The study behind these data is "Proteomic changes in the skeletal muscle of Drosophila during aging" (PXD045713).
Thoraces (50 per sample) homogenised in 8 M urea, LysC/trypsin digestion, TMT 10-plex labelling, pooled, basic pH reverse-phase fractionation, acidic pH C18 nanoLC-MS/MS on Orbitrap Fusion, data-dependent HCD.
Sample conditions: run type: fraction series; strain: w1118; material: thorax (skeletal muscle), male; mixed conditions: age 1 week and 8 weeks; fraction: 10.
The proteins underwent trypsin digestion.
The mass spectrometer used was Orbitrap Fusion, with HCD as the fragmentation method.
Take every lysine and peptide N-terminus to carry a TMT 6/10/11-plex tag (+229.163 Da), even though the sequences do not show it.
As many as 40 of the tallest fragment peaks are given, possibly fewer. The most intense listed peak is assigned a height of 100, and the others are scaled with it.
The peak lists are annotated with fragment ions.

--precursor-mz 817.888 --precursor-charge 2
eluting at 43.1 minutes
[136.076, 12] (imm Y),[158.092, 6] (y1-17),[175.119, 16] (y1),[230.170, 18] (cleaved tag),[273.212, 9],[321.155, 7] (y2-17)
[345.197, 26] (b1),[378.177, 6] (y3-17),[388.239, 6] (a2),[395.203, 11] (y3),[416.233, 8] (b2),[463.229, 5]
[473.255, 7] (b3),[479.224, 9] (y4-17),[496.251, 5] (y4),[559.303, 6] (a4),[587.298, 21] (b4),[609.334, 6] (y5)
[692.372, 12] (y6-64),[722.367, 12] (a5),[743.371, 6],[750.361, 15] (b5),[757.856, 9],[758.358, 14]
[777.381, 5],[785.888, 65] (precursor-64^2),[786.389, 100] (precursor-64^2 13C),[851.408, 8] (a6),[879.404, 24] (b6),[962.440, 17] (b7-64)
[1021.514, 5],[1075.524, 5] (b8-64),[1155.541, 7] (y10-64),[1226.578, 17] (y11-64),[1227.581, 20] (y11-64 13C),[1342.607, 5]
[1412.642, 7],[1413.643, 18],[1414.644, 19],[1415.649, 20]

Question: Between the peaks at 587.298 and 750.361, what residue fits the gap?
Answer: The spacing of 163.063 matches tyrosine (Y), whose residue mass is 163.063.

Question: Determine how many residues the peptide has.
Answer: Number of residues: 12.

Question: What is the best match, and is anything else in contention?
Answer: DAGNYEM[+15.9949]ITGYR, 99%

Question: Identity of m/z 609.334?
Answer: The peak at m/z 609.334 is y5: the last 5 residues (ITGYR), charge 1+.

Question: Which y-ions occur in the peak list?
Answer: y1, y3, y4 and y5.

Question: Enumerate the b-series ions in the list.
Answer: b1, b2, b3, b4, b5 and b6.